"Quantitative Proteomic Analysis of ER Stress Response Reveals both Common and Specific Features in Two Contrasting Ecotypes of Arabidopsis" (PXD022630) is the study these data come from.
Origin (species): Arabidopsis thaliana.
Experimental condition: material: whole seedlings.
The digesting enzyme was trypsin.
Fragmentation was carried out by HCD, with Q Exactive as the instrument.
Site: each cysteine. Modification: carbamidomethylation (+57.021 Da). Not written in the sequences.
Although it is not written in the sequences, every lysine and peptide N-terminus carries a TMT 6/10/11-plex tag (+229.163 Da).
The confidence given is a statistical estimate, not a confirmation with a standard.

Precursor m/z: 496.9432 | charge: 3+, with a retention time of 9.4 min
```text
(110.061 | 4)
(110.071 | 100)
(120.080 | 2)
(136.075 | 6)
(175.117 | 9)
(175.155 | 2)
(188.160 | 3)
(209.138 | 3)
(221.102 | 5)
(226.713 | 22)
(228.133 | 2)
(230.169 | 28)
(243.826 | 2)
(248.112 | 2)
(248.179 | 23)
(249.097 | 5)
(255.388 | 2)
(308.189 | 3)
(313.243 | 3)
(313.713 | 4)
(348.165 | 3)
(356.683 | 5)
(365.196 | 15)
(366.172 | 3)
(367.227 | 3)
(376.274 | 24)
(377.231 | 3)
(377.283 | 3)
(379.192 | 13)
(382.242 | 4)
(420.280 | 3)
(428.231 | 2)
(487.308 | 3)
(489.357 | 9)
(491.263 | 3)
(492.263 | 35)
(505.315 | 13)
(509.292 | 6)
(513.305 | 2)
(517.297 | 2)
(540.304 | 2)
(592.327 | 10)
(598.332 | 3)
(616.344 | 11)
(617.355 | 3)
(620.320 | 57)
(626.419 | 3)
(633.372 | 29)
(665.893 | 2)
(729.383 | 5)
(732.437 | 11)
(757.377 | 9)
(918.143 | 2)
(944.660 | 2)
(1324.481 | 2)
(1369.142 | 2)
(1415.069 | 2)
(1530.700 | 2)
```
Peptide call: FDQHVQEK
Assignment confidence: confident
Elemental formula: C61[13C]8H107N15[15N]2O19; Theoretical neutral mass: 1487.8138 Da; Precursor error: -4.1 ppm; Intensity explained: 71%; Bond coverage: 7 of 7; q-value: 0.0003; Residues whose order the peaks leave open: none
Peak assignments:
110.071	imm(H)
120.080	imm(F)
228.133	int(VQ)
230.169	cleaved tag
308.189	y3-H2O 2+
365.196	int(QHV)
376.274	y1
377.231	b1
377.283	y1 iso1
379.192	b4 2+
487.308	y2-H2O
491.263	prec-NH3 3+
492.263	b2
505.315	y2
592.327	a3
616.344	y3-NH3
617.355	y3-NH3 iso1
620.320	b3
633.372	y3
729.383	a4
732.437	y4
757.377	b4